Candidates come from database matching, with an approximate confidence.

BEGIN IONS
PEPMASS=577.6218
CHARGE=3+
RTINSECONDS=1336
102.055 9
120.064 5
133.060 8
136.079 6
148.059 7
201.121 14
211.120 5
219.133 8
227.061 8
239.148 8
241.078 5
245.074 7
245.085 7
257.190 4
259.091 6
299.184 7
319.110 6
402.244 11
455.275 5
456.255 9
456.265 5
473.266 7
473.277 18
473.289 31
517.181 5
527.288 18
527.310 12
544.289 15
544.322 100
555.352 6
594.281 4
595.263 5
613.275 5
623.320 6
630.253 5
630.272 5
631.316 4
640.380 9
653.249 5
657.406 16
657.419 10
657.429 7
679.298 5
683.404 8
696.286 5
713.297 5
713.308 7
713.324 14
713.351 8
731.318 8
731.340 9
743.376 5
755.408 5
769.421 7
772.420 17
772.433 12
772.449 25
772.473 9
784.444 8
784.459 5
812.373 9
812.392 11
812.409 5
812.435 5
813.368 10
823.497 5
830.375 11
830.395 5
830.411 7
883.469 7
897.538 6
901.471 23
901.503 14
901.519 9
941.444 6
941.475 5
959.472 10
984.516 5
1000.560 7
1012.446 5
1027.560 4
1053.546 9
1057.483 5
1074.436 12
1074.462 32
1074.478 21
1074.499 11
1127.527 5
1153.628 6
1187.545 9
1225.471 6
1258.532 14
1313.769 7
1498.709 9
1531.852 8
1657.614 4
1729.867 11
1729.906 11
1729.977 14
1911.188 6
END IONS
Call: ISEGNETVEDIAARLN
Reliability: confident
Other contenders: none
Mods: none
Elemental formula: C71H119N21O29
Precursor error: -2.7 ppm
Intensity explained: 40%
Backbone bonds with an ion: 11 of 15
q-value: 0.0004
Identified fragments: 133.060 [y1+], 402.244 [y3+], 473.289 [y4+], 544.322 [y5+], 657.406 [y6+], 772.433 [y7+], 901.471 [y8+], 1000.560 [y9+], 201.121 [b2+], 630.272 [b6+], 731.318 [b7+], 830.395 [b8+], 1074.462 [b10+], 1187.545 [b11+], 743.376 [b14++], 455.275 [y4-H2O+], 456.255 [y4-NH3+], 527.288 [y5-NH3+], 640.380 [y6-NH3+], 755.408 [y7-NH3+], 883.469 [y8-H2O+], 713.308 [b7-H2O+], 812.373 [b8-H2O+], 813.368 [b8-NH3+], 941.444 [b9-H2O+], 299.184 [internal AAR], 102.055 [imm(E)]

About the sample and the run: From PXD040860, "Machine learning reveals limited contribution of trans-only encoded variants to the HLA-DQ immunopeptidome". The sample was sourced from Homo sapiens. Experimental condition: run type: fraction series; strain: IHW09060; material: HLA-homozygous B lymphoblastoid cells; medium: RPMI with 15% fetal bovine serum and sodium pyruvate; extract: HLA-DQ-bound peptides (SPVL3 antibody affinity eluate); fraction: RP-HPLC fraction 23. A protease was not used on the sample before the peptides were measured. Instrument for these spectra: TripleTOF 5600.